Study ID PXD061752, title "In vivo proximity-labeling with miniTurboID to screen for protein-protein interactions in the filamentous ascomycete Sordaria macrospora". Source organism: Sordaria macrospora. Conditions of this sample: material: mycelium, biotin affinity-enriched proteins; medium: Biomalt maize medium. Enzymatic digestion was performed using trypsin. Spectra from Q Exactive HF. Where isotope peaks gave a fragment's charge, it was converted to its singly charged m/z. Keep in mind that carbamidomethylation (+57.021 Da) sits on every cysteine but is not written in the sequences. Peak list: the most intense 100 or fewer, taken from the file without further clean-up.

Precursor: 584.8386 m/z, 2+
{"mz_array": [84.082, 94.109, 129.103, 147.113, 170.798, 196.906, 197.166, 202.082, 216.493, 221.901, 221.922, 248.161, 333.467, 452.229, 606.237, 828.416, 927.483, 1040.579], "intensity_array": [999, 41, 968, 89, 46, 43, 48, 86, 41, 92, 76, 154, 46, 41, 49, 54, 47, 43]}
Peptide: KLVNTHVETK (good, 90%)
Elemental formula: C51H89N15O16 | Calculated monoisotopic mass: 1167.6612 Da | Mass error: +1.3 ppm | Share of listed intensity explained: 79% | Cleavages seen: 5 of 9 | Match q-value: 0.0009 | Protein: AMP-dependent synthetase/ligase domain-containing protein (SMACR_01764, A0A8S9A0U6) | Location: 87-96 | Species: Sordaria macrospora | Order not shown by the fragments: N4-E8
Peaks accounted for:
imm. K-NH3: 84.082
y1-H2O+: 129.103
y1+: 147.113
y2+: 248.161
y7+: 828.416
y8+: 927.483
y9+: 1040.579